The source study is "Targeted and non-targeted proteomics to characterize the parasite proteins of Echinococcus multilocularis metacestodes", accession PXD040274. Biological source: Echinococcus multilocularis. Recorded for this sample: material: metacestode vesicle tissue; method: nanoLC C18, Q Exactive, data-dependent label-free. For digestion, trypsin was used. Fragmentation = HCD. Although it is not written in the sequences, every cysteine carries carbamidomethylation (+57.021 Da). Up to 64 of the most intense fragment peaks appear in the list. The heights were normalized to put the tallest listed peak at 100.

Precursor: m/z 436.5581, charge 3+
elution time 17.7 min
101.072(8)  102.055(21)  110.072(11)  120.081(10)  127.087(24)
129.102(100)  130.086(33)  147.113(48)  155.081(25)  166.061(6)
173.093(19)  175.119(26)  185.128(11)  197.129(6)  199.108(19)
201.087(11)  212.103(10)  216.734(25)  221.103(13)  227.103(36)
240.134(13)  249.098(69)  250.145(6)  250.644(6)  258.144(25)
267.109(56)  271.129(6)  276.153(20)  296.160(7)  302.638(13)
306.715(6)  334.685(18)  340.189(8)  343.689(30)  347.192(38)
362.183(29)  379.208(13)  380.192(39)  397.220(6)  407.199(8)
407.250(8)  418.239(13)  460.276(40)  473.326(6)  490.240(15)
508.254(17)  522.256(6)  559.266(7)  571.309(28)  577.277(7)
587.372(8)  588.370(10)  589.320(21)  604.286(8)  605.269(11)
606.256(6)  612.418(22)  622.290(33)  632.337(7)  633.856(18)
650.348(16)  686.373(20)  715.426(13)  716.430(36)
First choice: EHLQNPEIAEK
Estimated confidence: 0.99
Also possible: none
Modified residues: none
Mass error: +0.6 ppm
Bond coverage: 9 of 10
Source protein: Stress-induced-phosphoprotein 1 (EmuJ_000264900, A0A087W2F4)
Residues whose order the peaks leave open: E1-H2
Assignments: 101.072 (Imm-Q), 102.055 (a1), 110.072 (Imm-H), 129.102 (y1-H2O), 130.086 (y1-NH3), 147.113 (y1), 173.093 (AE-CO internal), 185.128 (IA internal), 199.108 (PE-CO internal), 201.087 (AE internal), 212.103 (NP internal), 227.103 (PE internal), 249.098 (b2-H2O), 258.144 (y2-H2O), 267.109 (b2), 276.153 (y2), 334.685 (y6-H2O 2+), 340.189 (PEI internal), 343.689 (y6 2+), 347.192 (y3), 362.183 (b3-H2O), 379.208 (HLQ internal), 380.192 (b3), 460.276 (y4), 490.240 (b4-H2O), 508.254 (b4), 571.309 (y5-H2O), 589.320 (y5), 604.286 (b5-H2O), 605.269 (b5-NH3), 622.290 (b5), 686.373 (y6)